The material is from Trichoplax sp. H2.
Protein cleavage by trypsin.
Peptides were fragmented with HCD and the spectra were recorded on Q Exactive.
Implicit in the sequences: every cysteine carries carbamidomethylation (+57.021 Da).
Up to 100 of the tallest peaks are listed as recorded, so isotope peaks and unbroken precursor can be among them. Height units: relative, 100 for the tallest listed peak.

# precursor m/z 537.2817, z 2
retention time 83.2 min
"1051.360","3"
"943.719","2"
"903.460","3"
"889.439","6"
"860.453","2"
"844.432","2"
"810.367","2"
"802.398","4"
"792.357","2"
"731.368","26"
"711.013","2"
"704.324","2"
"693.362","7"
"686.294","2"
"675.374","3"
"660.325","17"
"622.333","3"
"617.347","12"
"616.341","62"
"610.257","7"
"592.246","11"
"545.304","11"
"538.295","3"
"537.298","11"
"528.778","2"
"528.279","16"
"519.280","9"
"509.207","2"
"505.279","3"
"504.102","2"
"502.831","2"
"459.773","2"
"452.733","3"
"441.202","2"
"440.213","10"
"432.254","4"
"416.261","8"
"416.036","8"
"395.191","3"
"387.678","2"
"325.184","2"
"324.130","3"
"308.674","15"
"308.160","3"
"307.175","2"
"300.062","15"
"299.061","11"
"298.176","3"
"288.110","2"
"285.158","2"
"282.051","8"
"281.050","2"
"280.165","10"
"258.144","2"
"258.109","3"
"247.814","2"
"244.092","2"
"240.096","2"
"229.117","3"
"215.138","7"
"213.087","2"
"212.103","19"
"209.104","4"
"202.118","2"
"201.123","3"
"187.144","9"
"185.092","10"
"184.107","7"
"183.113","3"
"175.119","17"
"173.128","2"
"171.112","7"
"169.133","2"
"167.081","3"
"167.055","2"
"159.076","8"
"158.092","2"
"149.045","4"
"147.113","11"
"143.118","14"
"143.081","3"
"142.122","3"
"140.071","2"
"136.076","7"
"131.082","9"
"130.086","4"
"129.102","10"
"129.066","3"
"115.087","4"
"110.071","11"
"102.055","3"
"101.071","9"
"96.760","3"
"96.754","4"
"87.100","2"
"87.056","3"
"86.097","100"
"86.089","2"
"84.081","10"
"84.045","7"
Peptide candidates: {"QTLDPSASVR": "secure"}
Molecular formula: C44H76N14O17; Calculated monoisotopic mass: 1072.5513 Da; Mass error: -2.3 ppm; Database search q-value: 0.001; Protein: Exportin-2 (TRIADDRAFT_29181, B3S4T6); Residues: 17-26; Measured neutral mass: 1072.549 Da; Order not fixed by the main ion series: Q1-L3, P5-S6, A7-V9
Labelled peaks: y1 at 175.119, y4 at 432.254, y6 at 616.341, y6^2 at 308.674, y7 at 731.368, y1-NH3 at 158.092, b2-H2O at 212.103, b2-NH3 at 213.087, b3-H2O at 325.184, b4-H2O at 440.213, b4-NH3 at 441.202, a1 at 101.071, a2 at 202.118, p-H2O^2 at 528.279, SA-CO internal at 131.082, SA internal at 159.076, PS-H2O internal at 167.081, PS internal at 185.092, TL-CO internal at 187.144, LD-CO internal at 201.123, TL internal at 215.138, LD internal at 229.117, ASV internal at 258.144, imm(Q-NH3) at 84.045, imm(L/I) at 86.097, imm(L/I)+i at 87.100, p-H2O^2+i at 528.778, y6+i at 617.347
Likely also present: AHDQGTLSAADEQLR, 3+, precursor 537.93. Ions: b2 at 209.104, b3 at 324.130, y3 at 416.261, b5 at 509.207, y4 at 545.304, b6 at 610.257, y8 at 889.439